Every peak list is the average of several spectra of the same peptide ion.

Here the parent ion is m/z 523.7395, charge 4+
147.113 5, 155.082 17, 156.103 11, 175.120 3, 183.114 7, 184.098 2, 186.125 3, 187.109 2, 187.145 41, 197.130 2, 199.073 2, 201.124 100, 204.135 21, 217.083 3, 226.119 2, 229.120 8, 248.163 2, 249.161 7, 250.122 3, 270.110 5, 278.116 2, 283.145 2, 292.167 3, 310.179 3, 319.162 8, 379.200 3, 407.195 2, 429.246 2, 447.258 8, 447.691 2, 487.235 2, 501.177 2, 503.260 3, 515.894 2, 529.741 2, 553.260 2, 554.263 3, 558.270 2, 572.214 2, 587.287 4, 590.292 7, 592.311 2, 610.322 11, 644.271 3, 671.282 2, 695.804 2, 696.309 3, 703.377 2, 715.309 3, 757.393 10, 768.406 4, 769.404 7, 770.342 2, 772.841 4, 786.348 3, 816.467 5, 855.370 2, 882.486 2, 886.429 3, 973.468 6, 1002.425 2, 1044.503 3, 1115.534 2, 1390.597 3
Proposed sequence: DITLAM[Carbamidomethyl]DC[Carbamidomethyl]AASEFYKDGK
ID confidence: moderate
Runners-up: [Carbamidomethyl]-DITLAMDC[Carbamidomethyl]AASEFYKDGK, very low
Protein's organism: Escherichia coli
Fragment assignments under the best match: 147.11 y(1), 186.13 y(2)-H2O, 187.11 y(2)-NH3, 199.07 internal SE-H2O, 201.12 a(2), 204.14 y(2), 217.08 internal SE, 229.12 b(2), 292.17 internal YK, 319.16 y(3), 379.20 y(6)^2, 407.20 internal YKD, 429.25 y(4)-H2O, 447.26 y(4), 487.24 y(8)^2, 554.26 internal FYKD, 558.27 y(10)^2, 592.31 y(5)-H2O, 610.32 y(5), 695.80 y(12)^2, 696.31 y(12)^2+i, 757.39 y(6), 886.43 y(7), 973.47 y(8), 1044.50 y(9), 1115.53 y(10), 1390.60 y(12)

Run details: The biological material was derived from Escherichia coli. Fragmentation by HCD.